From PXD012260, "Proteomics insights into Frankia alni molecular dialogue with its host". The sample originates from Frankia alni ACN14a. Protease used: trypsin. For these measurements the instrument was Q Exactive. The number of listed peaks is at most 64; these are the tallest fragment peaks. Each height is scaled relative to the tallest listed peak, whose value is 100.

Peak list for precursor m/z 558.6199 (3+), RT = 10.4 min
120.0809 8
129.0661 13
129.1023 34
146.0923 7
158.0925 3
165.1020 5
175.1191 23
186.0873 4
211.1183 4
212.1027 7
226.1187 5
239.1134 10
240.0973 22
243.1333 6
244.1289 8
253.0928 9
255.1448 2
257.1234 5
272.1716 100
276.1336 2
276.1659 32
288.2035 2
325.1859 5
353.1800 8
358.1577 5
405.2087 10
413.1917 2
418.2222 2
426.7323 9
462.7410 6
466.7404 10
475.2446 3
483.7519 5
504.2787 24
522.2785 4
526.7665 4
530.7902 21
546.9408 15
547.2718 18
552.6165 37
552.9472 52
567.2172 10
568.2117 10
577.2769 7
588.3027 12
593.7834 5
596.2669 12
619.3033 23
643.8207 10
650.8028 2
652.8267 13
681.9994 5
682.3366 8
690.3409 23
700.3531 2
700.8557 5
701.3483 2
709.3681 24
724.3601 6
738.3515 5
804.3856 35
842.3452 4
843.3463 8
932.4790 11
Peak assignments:
- y(1)-NH3, 158.09
- y(1), 175.12
- internal NA, 186.09
- b(2)-H2O, 239.11
- b(2)-NH3, 240.10
- internal LE, 243.13
- y(4)-NH3(2+), 244.13
- b(2), 257.12
- y(2), 276.17
- b(3)-NH3, 353.18
- internal LED, 358.16
- y(3), 405.21
- b(7)-H2O(2+), 426.73
- y(8)(2+), 466.74
- b(8)-H2O(2+), 483.75
- y(4), 504.28
- y(9)-NH3(2+), 522.28
- y(9)(2+), 530.79
- precursor-H2O(3+), 552.62
- precursor-NH3(3+), 552.95
- b(10)-NH3(2+), 577.28
- y(10)(2+), 588.30
- b(5)-H2O, 596.27
- y(5), 619.30
- y(11)-H2O(2+), 643.82
- y(11)(2+), 652.83
- y(6), 690.34
- y(12)-H2O(2+), 700.35
- y(12)-NH3(2+), 700.86
- y(12)(2+), 709.37
- b(6)-H2O, 724.36
- y(7), 804.39
- y(8), 932.48
Top candidate: QQLEDKKNADVETR - very strong
Mods: none
Molecular formula: C68H116N22O27
Intensity explained: 60%
Bond coverage: 12 of 13
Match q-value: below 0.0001
Protein's organism: Frankia alni
Observed mass: 1672.838 Da
Order not shown by the fragments: none